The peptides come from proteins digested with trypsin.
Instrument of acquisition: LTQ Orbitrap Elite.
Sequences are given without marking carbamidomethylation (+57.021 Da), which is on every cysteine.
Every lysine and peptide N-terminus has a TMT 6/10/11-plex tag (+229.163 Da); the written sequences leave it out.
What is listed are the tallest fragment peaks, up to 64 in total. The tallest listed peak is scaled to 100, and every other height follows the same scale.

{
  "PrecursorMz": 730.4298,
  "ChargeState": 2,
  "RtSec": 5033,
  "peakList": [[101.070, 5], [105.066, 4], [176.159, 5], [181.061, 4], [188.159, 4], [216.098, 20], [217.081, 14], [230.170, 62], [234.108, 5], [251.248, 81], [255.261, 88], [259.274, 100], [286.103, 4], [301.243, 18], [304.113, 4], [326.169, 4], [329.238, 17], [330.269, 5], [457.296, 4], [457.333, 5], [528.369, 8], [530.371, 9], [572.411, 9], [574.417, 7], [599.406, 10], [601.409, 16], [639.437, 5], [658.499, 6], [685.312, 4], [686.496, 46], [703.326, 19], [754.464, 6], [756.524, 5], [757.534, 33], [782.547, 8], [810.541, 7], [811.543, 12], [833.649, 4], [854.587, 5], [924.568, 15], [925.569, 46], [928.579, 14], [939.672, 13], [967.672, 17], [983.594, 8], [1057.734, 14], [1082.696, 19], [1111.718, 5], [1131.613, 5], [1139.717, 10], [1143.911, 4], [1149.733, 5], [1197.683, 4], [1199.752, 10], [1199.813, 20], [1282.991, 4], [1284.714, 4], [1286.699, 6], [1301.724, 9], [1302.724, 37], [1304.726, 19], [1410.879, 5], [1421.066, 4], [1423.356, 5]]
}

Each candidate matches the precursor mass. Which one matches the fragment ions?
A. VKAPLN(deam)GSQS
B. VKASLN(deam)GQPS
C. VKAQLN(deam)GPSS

(A)

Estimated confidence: almost certain
Fragment ions:
imm. Q 101.070
y2-H2O 216.098
y2-NH3 217.081
whole tag 230.170
y2 234.108
a1 301.243
y3-NH3 304.113
internal-PLN(deam) 326.169
b1 329.238
internal-KAPL 639.437
a2 658.499
y7-H2O 685.312
b2 686.496
y7 703.326
b3 757.534
b4 854.587
a5 939.672
b5 967.672
b6 1082.696
a7 1111.718
y9 1131.613
b7 1139.717